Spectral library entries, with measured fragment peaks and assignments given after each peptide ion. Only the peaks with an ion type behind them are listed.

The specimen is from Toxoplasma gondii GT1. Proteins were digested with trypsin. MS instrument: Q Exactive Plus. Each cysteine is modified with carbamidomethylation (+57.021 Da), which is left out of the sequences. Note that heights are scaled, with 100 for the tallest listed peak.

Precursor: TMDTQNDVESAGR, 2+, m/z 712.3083
(205.100,100%) = a2
(847.387,85%) = y8
(618.315,51%) = y6
(233.096,45%) = b2
(519.250,39%) = y5
(733.346,34%) = y7
(1076.497,26%) = y10
(390.210,21%) = y4
(217.080,19%) = int(DT)
(232.142,14%) = y2
(348.122,13%) = b3
(958.408,12%) = y9-NH3
(975.440,12%) = y9
(431.157,12%) = b4-H2O
(102.055,9%) = immonium E
Est. probability: 99%

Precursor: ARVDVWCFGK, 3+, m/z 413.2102
(442.240,100%) = b4
(159.092,86%) = immonium W
(541.308,40%) = b5
(511.233,35%) = y4
(129.102,27%) = y1-H2O
(204.134,26%) = y2
(120.081,25%) = immonium F
(351.202,24%) = y3
(147.113,17%) = y1
(697.310,11%) = y5
(88.040,9%) = immonium D
(130.086,9%) = y1-NH3
(133.043,8%) = immonium C(cam)
(186.123,7%) = y2-H2O
(340.646,7%) = y5-NH3++
(211.119,7%) = b2-NH3
(365.128,7%) = int(CFG)
(187.107,5%) = y2-NH3
(494.204,4%) = y4-NH3
(727.383,4%) = b6
(513.313,4%) = a5
(327.212,3%) = b3
(221.625,2%) = b4++
Est. probability: 99%